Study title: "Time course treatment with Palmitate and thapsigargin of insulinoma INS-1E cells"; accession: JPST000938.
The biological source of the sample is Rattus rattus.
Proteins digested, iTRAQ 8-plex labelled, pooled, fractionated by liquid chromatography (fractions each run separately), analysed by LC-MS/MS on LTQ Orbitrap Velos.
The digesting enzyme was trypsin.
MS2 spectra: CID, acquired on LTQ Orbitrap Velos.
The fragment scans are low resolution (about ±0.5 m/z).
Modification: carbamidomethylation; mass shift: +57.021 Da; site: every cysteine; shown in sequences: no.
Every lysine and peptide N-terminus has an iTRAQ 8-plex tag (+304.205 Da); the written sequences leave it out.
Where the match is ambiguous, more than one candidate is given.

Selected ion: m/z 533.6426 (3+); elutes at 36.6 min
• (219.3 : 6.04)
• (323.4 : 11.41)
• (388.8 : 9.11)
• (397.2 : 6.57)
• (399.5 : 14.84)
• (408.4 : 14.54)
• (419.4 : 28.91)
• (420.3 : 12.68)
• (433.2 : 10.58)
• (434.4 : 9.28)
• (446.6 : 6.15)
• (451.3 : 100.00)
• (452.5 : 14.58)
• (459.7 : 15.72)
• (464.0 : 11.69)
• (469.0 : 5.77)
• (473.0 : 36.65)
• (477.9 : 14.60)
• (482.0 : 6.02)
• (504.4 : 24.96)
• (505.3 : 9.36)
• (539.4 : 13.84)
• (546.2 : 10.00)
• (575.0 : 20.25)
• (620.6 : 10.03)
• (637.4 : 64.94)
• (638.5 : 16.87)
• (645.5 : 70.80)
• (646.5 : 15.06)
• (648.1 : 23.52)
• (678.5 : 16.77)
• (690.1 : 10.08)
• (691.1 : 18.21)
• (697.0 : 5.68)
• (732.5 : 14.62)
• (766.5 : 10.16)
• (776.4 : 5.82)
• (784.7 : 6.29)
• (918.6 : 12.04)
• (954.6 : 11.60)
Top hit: NIISTEDAK
Confidence in the match: high
Chemical formula: C55[13C]14H119N17[15N]2O23 | Error: -4.8 ppm | Backbone bonds with an ion: 7 of 8 | Precursor neutral mass: 1597.906 Da | Order not shown by the fragments: none
Labelled peaks: y1 = 451.3, b3 = 645.5, y3 = 637.4, b6-H2O++ = 473.0, b1 = 419.4, a2 or y2-H2O = 504.4, b8++ = 575.0, y3 iso1 = 638.5, b3 iso1 = 646.5, b4 = 732.5, y6++ = 477.9, y1 iso1 = 452.5, b5-H2O++ = 408.4, b7++ = 539.4, y6 = 954.6, y4 = 766.5, b6++ = 482.0, y6-H2O++ = 469.0